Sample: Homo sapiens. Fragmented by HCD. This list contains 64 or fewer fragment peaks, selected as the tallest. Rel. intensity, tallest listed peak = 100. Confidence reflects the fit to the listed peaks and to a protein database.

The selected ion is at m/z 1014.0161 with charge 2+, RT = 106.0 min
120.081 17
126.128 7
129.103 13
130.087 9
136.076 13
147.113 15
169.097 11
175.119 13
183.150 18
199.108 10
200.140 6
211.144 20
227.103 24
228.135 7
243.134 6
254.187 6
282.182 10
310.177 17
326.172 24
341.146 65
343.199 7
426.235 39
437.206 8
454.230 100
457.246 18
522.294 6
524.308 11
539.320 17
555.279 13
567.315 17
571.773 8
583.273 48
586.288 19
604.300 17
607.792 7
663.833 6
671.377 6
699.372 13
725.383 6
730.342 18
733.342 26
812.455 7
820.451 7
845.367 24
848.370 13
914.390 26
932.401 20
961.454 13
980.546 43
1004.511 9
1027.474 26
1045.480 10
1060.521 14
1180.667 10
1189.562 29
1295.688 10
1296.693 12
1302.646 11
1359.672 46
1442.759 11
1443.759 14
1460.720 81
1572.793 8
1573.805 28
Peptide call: PENLITGIEVIDEGWWR, 99%
PTMs: none
Molecular formula: C93H139N23O28
Theoretical neutral mass: 2026.0160 Da
Taxon: Homo sapiens
Residues whose order the peaks leave open: P1-E2, G14-W16
Assigned peaks: y_1 = 175.119, y_4 = 604.300, y_5 = 733.342, y_6 = 848.370, y_7 = 961.454, y_8 = 1060.521, y_9 = 1189.562, y_10 = 1302.646, y_11 = 1359.672, y_12 = 1460.720, y_13 = 1573.805, b_2 = 227.103, b_3 = 341.146, b_4 = 454.230, b_5 = 567.315, b_7 = 725.383, y_4-H2O = 586.288, b_4-NH3 = 437.206, b_8-H2O = 820.451, a_2 = 199.108, a_4 = 426.235, a_5 = 539.320, internal NL-CO = 200.140, internal NL = 228.135, internal IE = 243.134